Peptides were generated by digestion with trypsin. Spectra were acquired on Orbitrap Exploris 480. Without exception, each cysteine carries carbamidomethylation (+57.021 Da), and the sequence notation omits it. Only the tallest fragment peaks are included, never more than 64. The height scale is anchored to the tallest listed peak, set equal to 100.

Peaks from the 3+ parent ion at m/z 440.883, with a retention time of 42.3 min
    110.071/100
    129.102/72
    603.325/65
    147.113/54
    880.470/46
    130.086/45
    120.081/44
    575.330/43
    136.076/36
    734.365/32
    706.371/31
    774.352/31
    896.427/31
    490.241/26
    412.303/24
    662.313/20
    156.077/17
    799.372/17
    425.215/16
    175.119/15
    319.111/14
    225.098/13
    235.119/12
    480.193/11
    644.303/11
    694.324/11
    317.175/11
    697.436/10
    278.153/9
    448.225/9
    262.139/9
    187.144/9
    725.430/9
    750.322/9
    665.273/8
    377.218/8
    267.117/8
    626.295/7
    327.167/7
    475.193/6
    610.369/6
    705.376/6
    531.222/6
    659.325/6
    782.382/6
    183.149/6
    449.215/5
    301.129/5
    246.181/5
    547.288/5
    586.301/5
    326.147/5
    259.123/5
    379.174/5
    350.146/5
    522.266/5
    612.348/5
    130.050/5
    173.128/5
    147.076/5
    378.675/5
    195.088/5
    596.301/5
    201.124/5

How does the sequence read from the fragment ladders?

Precursor neutral mass is 1319.627 Da (m/z 440.883, charge state 3+).

y ions in order from the C-terminus, measured from water plus a proton (19.018):
y1 147.113: +128.095 = K
y2 262.139: +115.026 = D
y4 547.288: +285.149 = a gap that fits E + R, or V + W (order open)
y5 662.313: +115.025 = D
y6 799.372: +137.059 = H
y7 896.427: +97.055 = P
Between the last y ion and the whole peptide (MH+): 424.21 = residues left unassigned

b ladder, read from the N-terminal end, beginning with a proton (1.007):
b2 225.098: +224.091 = a gap that fits H + S (order open)
b3 326.147: +101.049 = T
b4 425.215: +99.068 = V
b5 522.266: +97.051 = P
b6 659.325: +137.059 = H
b7 774.352: +115.027 = D

These singly charged ions give only part of the sequence: [224.091 Da]TVPHD[285.149 Da]DK.

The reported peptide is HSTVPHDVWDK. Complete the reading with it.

224.091: HS, 224.091 by calculation
285.149: VW, 285.148 by calculation
Total: 1319.626 Da calculated, 1319.627 Da from the precursor.

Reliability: 0.99
Marked peaks: {"110.071": "imm(H)", "129.102": "y1-18", "130.086": "y1-17", "147.113": "y1", "225.098": "b2", "262.139": "y2", "326.147": "b3", "350.146": "int(PHD)", "378.675": "b7-18^2", "425.215": "b4", "449.215": "int(VPHD)", "522.266": "b5", "547.288": "y4", "644.303": "y5-18", "659.325": "b6", "662.313": "y5", "750.322": "int(PHDVWD)", "774.352": "b7", "799.372": "y6", "896.427": "y7"}